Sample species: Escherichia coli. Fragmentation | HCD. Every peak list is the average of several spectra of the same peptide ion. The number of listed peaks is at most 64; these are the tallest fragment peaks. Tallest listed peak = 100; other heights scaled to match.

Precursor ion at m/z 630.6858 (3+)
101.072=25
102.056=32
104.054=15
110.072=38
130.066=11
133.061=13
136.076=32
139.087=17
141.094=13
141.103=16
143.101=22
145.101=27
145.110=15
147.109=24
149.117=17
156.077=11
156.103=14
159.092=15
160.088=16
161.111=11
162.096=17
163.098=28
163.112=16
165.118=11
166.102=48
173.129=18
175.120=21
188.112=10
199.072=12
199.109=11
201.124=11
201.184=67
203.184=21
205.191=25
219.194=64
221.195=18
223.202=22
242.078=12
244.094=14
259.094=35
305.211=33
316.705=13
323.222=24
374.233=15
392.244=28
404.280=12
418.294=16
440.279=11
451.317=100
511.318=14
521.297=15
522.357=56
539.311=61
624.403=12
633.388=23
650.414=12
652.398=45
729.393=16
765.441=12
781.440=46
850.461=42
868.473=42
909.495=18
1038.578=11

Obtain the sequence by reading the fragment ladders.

Converting the precursor at m/z 630.6858 (3+) to neutral mass gives 1889.036 Da.

We read the y series from the C-terminus, starting from water plus a proton (19.018):
y1 451.317: +432.299 = K(+304.21)
y2 522.357: +71.040 = A
y3 650.414: +128.057 = Q
y4 765.441: +115.027 = D
y6 909.495: +144.054 = a gap, perhaps G + S
Spacing between the final y ion and MH+: 980.55 = a gap, left open

b fragments, read from the N-terminus, starting with one proton (1.007):
b1 392.244: +391.237 = S with the terminal +304.21
b2 539.311: +147.067 = F
b3 652.398: +113.087 = L/I
b4 781.440: +129.042 = E
b5 868.473: +87.033 = S
b7 1038.578: +170.105 = a gap, perhaps A + V, or G + L/I

Joining the ladders at b 868.473 and y 909.495: 113.08 = L/I
Joining the ladders at b 1038.578 and y 909.495: 57.02 = G
Joining the ladders at b 1038.578 and y 765.441: 87.03 = S

We match the spectrum to [+304.2054]-SFLESLGSDQAK[+304.2054], calculated mass 1889.036 Da. These steps cannot tell L from I.

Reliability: 0.99
Assignments:
451.317 y1+
539.311 b2+
522.357 y2+
781.440 b4+
652.398 b3+
850.461 b5-H2O+
868.473 b5+
305.211 whole tag
102.056 imm. E
392.244 b1+
101.072 imm. Q
633.388 y3-NH3+
909.495 y6+
511.318 a2+
765.441 y4+
624.403 a3+
650.414 y3+
1038.578 b7+